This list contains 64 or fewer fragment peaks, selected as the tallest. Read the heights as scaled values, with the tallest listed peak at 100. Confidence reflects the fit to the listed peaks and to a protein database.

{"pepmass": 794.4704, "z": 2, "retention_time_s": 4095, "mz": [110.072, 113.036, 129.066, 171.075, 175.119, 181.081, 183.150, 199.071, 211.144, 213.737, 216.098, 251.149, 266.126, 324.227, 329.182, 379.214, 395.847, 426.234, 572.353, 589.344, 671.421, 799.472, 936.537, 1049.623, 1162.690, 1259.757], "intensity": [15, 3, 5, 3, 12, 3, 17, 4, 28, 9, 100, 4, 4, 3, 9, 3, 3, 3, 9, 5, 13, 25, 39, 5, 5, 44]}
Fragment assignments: 175.12 y1; 572.35 y5; 671.42 y6; 799.47 y7; 936.54 y8; 1049.62 y9; 1259.76 y11; 216.10 b2; 329.18 b3; 426.23 b4; 199.07 b2-NH3; 183.15 int. IP-CO; 211.14 int. IP; 251.15 int. IH; 266.13 int. HQ; 324.23 int. IPL; 589.34 int. PLIHQ; 110.07 immonium H
Candidate sequences:
  TNIPLIHQVVVAQR (confident)
Molecular formula: C71H122N22O19
Intensity explained: 91%
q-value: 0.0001
From protein: Large ribosomal subunit protein uL4 (rplD, A0A147EX55)
Location: 32-45
Neutral mass: 1586.926 Da

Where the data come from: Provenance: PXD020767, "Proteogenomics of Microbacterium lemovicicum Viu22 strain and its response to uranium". Taxonomy: Microbacterium sp. LEw-1055. The enzyme used for digestion was trypsin. The measurements were made on Q Exactive HF.